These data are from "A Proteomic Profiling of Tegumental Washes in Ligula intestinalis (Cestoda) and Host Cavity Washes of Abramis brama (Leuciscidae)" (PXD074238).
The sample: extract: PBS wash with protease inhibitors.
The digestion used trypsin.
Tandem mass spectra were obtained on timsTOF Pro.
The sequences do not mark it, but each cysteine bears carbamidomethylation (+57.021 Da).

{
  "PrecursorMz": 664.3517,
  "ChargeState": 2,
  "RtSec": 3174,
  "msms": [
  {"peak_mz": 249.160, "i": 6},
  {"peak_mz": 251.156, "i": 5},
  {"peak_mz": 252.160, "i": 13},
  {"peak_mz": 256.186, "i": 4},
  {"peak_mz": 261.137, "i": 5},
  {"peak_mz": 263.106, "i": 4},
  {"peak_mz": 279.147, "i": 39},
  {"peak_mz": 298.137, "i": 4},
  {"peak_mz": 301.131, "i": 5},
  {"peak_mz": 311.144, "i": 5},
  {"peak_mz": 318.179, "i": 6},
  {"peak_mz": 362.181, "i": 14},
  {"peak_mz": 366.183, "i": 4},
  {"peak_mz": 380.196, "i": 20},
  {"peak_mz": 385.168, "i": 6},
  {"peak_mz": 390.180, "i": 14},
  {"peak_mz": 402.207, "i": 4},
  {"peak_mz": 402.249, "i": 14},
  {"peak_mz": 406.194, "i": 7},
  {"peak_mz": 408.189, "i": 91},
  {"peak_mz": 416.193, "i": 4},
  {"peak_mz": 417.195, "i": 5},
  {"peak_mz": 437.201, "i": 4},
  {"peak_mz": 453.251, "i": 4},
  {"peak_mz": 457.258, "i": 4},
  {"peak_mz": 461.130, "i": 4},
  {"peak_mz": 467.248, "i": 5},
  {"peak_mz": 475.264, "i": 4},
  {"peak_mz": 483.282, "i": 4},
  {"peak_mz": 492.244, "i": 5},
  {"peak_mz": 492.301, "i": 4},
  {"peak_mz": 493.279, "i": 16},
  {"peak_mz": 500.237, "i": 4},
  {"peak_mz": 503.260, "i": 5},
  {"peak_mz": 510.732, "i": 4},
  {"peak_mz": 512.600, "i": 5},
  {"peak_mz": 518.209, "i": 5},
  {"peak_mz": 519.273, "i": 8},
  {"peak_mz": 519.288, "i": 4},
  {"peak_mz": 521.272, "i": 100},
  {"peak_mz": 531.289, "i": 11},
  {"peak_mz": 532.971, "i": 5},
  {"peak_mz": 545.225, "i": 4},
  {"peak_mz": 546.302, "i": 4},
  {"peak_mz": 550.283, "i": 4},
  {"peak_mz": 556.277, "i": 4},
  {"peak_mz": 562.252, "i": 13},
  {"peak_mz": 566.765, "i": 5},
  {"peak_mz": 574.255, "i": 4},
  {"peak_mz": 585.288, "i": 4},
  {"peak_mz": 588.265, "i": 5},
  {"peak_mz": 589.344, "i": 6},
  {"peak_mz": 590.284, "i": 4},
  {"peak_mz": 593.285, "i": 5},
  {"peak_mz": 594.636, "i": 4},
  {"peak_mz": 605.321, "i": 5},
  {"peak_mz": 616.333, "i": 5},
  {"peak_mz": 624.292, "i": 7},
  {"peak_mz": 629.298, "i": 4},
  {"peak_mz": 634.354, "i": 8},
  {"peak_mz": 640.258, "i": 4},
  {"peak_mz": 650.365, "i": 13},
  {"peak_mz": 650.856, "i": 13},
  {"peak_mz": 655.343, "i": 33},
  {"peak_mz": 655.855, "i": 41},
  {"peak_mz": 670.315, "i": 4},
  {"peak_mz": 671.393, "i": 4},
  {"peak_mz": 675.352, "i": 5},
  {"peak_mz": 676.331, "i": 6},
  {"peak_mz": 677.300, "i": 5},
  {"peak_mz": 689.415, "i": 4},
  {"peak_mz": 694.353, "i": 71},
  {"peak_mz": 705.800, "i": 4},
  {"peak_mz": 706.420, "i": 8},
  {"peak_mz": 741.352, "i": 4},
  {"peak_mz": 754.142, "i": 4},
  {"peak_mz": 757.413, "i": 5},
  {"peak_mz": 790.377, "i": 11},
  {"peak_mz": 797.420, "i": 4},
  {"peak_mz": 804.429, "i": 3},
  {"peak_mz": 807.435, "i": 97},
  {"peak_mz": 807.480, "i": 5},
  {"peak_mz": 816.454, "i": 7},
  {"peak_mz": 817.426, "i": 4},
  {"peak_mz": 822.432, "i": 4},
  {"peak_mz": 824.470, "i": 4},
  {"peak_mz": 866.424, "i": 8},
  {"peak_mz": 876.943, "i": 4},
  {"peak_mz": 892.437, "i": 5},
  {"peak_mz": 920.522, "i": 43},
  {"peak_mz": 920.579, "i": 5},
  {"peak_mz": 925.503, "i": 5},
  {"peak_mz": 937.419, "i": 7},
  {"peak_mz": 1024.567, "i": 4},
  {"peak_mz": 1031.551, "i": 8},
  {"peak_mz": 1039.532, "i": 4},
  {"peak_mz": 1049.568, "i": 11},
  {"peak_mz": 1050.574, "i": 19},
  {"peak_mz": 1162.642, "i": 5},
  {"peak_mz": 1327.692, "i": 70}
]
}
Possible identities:
* (fo)-HLEIIYEINR	0.75
Neutral mass: 1326.689 Da
Ions assigned: 521.272 b4; 807.435 y6; 408.189 b3; 694.353 y5; 920.522 y7; 279.147 b2; 655.343 p-H2O++; 380.196 a3; 493.279 a4; 402.249 y3; 390.180 b3-H2O; 531.289 y4; 1049.568 y8; 634.354 b5; 1031.551 y8-H2O; 406.194 int IYE; 261.137 b2-H2O; 1162.642 y9; 503.260 b4-H2O; 797.420 b6